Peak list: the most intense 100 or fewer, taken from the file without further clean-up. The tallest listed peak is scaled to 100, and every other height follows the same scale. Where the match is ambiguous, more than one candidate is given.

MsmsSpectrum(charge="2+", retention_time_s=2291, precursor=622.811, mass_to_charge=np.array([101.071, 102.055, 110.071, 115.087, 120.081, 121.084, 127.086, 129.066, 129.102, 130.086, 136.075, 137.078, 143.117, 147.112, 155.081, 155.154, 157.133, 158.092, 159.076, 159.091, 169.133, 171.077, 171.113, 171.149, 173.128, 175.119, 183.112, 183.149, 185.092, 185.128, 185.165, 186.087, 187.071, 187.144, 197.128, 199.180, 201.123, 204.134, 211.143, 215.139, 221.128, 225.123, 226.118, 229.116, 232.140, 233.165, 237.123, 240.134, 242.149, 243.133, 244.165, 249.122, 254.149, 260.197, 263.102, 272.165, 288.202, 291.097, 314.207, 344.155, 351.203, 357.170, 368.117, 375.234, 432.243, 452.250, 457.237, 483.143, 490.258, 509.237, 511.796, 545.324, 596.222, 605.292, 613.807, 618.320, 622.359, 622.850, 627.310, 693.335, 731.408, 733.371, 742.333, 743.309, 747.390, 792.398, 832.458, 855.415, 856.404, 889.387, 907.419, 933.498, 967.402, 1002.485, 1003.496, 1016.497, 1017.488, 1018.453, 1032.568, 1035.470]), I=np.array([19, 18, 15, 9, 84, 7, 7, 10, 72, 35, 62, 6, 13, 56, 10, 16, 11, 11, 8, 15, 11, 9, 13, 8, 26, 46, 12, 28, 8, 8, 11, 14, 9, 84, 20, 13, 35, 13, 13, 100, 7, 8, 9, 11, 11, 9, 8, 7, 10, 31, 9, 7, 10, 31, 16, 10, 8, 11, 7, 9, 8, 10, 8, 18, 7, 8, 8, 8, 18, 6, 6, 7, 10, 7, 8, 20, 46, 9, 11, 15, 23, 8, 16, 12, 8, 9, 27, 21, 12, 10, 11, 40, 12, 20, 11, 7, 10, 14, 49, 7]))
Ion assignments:
a1: 102.055
Imm-H: 110.071
Imm-F: 120.081
Imm-F 13C: 121.084
y1-H2O: 129.102
y1-NH3: 130.086
y1: 147.112
a2: 215.139
b2-H2O: 225.123
b2: 243.133
y2: 260.197
int. DHN(+0.98): 368.117
int. DHN(+0.98)D: 483.143
y4: 490.258
precursor-H2O++: 613.807
b5: 618.320
y5: 627.310
y6: 742.333
y7: 855.415
b8-H2O: 967.402
y8: 1002.485
y8 13C: 1003.496
Peptide candidates: {"ELFLDHN(+0.98)DLK": "98%"}
Modified residues: deamidation on N7 | Calculated mass: 1243.6085 Da | Intensity explained: 35% | From protein: Extracellular matrix protein 2 (ECM2, O94769) | Organism: Homo sapiens | Measured neutral mass: 1243.607 Da

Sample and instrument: The sample was taken from Homo sapiens. Recorded for this sample: material: dental calculus; extract: EDTA demineralization, FASP tryptic digest. Digested with trypsin. Instrument of acquisition: Q Exactive HF.